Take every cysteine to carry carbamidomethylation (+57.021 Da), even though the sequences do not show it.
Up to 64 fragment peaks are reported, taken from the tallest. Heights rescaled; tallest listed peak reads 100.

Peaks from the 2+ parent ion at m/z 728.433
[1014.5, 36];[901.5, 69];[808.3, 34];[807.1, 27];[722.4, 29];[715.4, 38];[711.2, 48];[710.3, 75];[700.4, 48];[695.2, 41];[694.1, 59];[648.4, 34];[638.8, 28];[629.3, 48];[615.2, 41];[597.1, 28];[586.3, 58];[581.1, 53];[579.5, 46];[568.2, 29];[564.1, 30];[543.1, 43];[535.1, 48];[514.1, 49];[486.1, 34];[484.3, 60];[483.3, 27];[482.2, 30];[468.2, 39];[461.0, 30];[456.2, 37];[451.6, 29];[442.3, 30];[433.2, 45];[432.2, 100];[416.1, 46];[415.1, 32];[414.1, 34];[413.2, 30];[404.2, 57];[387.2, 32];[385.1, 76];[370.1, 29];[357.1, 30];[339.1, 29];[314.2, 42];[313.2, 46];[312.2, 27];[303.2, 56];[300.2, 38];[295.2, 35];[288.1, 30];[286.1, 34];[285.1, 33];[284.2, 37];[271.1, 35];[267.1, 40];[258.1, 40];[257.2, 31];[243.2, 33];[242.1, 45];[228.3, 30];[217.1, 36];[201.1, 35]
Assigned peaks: y3 = 303.2, y4 = 416.1, y6 = 586.3, y7 = 715.4, y8 = 901.5, y8²⁺ = 451.6, y9 = 1014.5, b2 = 242.1, b3 = 313.2, b4 = 442.3, b3-H2O = 295.2
Proposed peptide: KLAEIWEGILGVK [99%]
Modified residues: none; Molecular formula: C69H114N16O18; Intensity explained: 19%; Bond coverage: 8 of 12; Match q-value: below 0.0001; Protein match: Surfactin synthase subunit 2 (srfAB, Q04747); Residues: 973-985; Organism: Bacillus subtilis; Neutral mass: 1454.851 Da

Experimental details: Sample species: Bacillus subtilis subsp. subtilis NCIB 3610 = ATCC 6051 = DSM 10. The sample: strain: NCIB 3610; material: pellicle biofilm cells; time: 28 h. The proteins had been digested by trypsin. Tandem mass spectra were obtained by HCD. Fragment m/z values are accurate only to about 0.5.